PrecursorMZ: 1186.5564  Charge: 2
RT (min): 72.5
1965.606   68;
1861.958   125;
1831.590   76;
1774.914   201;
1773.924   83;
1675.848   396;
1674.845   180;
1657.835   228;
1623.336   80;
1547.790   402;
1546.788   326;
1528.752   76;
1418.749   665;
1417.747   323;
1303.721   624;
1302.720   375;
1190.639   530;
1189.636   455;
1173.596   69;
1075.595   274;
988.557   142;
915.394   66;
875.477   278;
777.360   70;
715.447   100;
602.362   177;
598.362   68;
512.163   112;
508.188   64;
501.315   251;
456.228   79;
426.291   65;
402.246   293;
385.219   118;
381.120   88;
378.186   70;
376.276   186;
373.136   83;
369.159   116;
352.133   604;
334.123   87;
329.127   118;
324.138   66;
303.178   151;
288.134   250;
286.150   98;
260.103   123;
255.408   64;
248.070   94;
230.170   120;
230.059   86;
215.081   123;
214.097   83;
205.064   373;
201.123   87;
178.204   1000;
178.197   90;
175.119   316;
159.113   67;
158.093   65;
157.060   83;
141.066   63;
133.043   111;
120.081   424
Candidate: M[Oxidation]GFC[Carbamidomethyl]SVQEDINSLC[Carbamidomethyl]LTVVQR
Assignment confidence: almost certain, 99%
PTMs: oxidation on M1, carbamidomethylation on C4 and carbamidomethylation on C14
Formula: C98H162N28O34S3
Precursor mass error: +0.5 ppm
Intensity explained: 60%
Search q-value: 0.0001
From protein: Hydroxymethylglutaryl-CoA synthase, mitochondrial (Hmgcs2, P54869)
Observed mass: 2371.098 Da
Interpreted peaks:
175.119 → y1
303.178 → y2
402.246 → y3
501.315 → y4
602.362 → y5
715.447 → y6
875.477 → y7
988.557 → y8
1075.595 → y9
1189.636 → y10
1302.720 → y11
1417.747 → y12
1546.788 → y13
1674.845 → y14
1773.924 → y15
205.064 → b2
352.133 → b3
512.163 → b4
158.093 → y1-NH3
286.150 → y2-NH3
385.219 → y3-NH3
1657.835 → y14-NH3
141.066 → b2-CH4SO
288.134 → b3-CH4SO
334.123 → b3-H2O
324.138 → a3
201.123 → int SL
230.059 → int C[Carbamidomethyl]S-H2O
248.070 → int C[Carbamidomethyl]S
373.136 → int QED
120.081 → imm F
133.043 → imm C(cam)
1190.639 → y10 13C
1547.790 → y13 13C

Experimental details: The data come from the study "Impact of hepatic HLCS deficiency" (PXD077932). Taxon: Mus musculus. Conditions of this sample: run type: fraction series; material: liver; genotype: Hlcs floxed; time: 24 h fasted; tmt mix: eGFP-injected control and iCre-injected Hlcs liver knockout; fraction: 18. Digested with trypsin. The peptide ions were fragmented by HCD; the mass spectrometer was Orbitrap Fusion Lumos.